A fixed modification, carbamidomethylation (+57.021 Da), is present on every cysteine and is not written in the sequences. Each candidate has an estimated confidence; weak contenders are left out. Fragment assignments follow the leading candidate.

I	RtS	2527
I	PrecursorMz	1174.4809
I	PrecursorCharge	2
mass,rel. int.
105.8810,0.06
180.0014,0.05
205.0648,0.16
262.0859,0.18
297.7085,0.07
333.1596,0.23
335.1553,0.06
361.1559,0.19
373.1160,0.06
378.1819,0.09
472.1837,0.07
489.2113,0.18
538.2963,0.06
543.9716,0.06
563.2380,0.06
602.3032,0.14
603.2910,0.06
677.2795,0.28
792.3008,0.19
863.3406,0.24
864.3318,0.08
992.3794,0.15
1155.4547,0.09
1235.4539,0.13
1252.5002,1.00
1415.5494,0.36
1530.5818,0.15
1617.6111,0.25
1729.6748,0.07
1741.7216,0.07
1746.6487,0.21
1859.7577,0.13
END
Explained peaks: y2 +CR at 335.1553 | y4 +NN at 563.2380 | y5 +N at 677.2795 | y6 +D at 792.3008 | y7 +A at 863.3406 | y8 +E at 992.3794 | y9 +Y at 1155.4547 | y10 +P at 1252.5002 | y11 +Y at 1415.5494 | y12 +D at 1530.5818 | y13 +S at 1617.6111 | y14 +E at 1746.6487 | y15 +L at 1859.7577 | b2 +M(ox)G at 205.0648 | b3 +G at 262.0859 | b4 +V at 361.1559 | b5 +Q at 489.2113 | b6 +L at 602.3032 | y10-NH3 at 1235.4539 | b5-NH3 at 472.1837 | b6-CH4SO at 538.2963 | a4 at 333.1596
Potential peptides:
1. M(ox)GGVQLESDYPYEADNNNCR (near certain, 99%)
PTMs: oxidation on M1
Molecular formula: C95H142N28O38S2
Explained intensity: 87%
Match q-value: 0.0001
Residues whose order the peaks leave open: M1-G2, C19-R20

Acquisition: Protease: trypsin. Tandem mass spectra were obtained on Q Exactive by means of HCD fragmentation.